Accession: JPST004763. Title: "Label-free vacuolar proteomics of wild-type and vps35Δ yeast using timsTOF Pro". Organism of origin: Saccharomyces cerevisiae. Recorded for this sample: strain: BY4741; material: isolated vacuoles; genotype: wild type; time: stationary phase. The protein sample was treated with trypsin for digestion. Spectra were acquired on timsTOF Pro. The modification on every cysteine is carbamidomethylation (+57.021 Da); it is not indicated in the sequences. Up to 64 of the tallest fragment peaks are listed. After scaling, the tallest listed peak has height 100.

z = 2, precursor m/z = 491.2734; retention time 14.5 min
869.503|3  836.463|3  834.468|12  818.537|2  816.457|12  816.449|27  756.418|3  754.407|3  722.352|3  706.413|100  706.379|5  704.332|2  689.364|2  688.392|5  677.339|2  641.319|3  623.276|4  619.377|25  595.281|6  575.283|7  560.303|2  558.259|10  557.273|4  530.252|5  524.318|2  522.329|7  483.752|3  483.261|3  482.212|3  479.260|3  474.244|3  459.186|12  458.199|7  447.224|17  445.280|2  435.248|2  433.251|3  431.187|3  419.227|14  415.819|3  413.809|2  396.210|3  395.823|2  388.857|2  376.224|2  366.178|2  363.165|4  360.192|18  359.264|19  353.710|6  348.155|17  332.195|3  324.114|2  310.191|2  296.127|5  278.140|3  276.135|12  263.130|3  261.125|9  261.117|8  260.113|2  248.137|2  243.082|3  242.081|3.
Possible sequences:
1. FQSPYVIK	0.99
Elemental formula: C48H72N10O12 | Mass error: -0.9 ppm | Share of listed intensity explained: 59% | Bonds covered: 6 of 7 | Protein: Serine/threonine-protein kinase ENV7 (ENV7, Q12003) | Species: Saccharomyces cerevisiae | Order taken from the database: I7-K8
Annotated peaks: y3 at 359.264 | y4 at 522.329 | y5 at 619.377 | y5^2 at 310.191 | y6 at 706.413 | y6^2 at 353.710 | y7 at 834.468 | b2 at 276.135 | b3 at 363.165 | b5 at 623.276 | b6 at 722.352 | y6-H2O at 688.392 | y7-H2O at 816.457 | b6-H2O at 704.332 | a2 at 248.137 | int(PY) at 261.125 | int(SPY) at 348.155 | int(PYV) at 360.192 | int(YVI) at 376.224 | int(SPYV) at 447.224